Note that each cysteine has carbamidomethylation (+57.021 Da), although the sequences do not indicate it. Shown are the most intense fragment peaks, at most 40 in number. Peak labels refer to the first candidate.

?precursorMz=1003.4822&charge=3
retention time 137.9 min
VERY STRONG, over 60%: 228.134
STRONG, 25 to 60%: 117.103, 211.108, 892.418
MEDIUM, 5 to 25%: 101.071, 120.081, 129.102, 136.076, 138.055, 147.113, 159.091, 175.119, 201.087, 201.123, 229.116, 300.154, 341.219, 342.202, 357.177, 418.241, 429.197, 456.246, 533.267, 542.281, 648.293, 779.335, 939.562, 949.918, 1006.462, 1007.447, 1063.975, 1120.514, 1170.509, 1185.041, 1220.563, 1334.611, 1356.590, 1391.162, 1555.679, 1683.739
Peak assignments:
  147.113 y1
  418.241 y3
  533.267 y4
  648.293 y5
  779.335 y6
  892.418 y7
  1007.447 y8
  1170.509 y9
  1356.590 y10
  1555.679 y12
  1683.739 y14
  949.918 y16++
  1006.462 y17++
  1063.975 y18++
  1120.514 y19++
  1185.041 y20++
  1220.563 y21++
  1334.611 y23++
  1391.162 y24++
  228.134 b2
  341.219 b3
  456.246 b4
  129.102 y1-H2O
  211.108 b2-NH3
  201.087 internal AE
  201.123 internal LS
  300.154 internal DLA
  342.202 internal LDL
  357.177 internal QLD
  429.197 internal DLAE
  101.071 Imm-Q
  136.076 Imm-Y
  159.091 Imm-W
Proposed peptide: VQLDLAEIDLSQGAAQWYDLMDDRDK, firm, 99%
Chemical formula: C130H202N34O46S
Calculated monoisotopic mass: 3007.4233 Da
Precursor mass error: +0.5 ppm
Bonds covered: 20 of 25
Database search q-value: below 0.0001
Precursor neutral mass: 3007.425 Da
Residues the ladder does not order: V1-Q2, S11-Q12, G13-A14, A15-Q16, R24-D25

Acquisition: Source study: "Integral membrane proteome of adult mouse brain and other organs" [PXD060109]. The specimen is from Mus musculus. The sample: genotype: wild type; material: lung; extract: integral membrane fraction (carbonate-extracted); time: adult. Proteolysis: trypsin.